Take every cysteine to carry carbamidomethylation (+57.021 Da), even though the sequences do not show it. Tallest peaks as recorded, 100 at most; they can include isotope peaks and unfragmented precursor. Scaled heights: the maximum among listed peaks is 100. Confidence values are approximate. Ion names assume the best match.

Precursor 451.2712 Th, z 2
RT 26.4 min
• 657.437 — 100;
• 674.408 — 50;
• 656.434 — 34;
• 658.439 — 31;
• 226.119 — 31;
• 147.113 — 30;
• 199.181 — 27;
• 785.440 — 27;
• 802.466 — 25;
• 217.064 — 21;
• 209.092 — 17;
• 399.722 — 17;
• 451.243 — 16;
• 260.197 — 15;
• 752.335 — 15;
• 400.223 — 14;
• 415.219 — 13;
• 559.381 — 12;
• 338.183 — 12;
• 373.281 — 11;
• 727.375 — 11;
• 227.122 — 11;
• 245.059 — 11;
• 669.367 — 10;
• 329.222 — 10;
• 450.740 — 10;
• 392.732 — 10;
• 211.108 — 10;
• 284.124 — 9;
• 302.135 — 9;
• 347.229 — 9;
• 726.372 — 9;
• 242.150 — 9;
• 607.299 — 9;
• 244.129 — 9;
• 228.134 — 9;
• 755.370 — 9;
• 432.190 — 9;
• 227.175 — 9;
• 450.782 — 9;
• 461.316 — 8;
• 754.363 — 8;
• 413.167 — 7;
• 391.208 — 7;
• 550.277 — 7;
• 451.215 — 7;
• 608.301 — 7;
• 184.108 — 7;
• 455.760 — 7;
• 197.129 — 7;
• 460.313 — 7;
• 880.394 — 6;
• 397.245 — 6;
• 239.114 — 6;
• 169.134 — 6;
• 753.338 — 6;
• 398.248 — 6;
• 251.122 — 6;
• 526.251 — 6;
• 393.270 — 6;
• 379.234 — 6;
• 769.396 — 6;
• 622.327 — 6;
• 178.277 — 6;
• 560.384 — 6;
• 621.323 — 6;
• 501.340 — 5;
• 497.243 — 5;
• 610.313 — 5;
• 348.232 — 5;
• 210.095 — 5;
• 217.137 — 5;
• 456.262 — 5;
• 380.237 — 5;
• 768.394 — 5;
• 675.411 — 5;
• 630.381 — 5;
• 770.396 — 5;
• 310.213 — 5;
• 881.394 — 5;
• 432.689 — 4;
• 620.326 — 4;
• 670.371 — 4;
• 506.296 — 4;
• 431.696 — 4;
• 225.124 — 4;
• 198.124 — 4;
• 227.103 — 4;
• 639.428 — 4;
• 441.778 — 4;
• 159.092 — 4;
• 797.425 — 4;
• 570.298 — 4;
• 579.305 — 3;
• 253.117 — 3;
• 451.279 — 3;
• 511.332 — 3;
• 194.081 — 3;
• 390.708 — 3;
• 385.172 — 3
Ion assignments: 147.11 is y1 +K | 260.20 is y2 +I | 373.28 is y3 +L | 559.38 is y5 +SV | 674.41 is y6 +D | 802.47 is y7 +Q | 228.13 is b2 +VQ | 785.44 is y7-NH3 | 392.73 is y7-H2O(2+) | 211.11 is b2-NH3 | 413.17 is b4-NH3 | 284.12 is internal DSV-H2O | 302.14 is internal DSV | 415.22 is internal DSVL | 560.38 is y5 isotope | 675.41 is y6 isotope
Best candidate: VQDSVLIK (0.99)
Molecular formula: C40H72N10O13 | Explained intensity: 24% | Cleavages seen: 6 of 7 | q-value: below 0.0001 | Protein match: Probable helicase senataxin (SETX, Q7Z333) | Position in protein: 652-659 | Organism: Homo sapiens | Observed mass: 900.528 Da | Order not fixed by the main ion series: S4-V5

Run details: Species listed for the study: Homo sapiens and Mus musculus. Recorded for this sample: genotype: JMJD5 catalytically dead mutant. The digestion used trypsin. MS instrument: Orbitrap Fusion Lumos | fragmentation: HCD.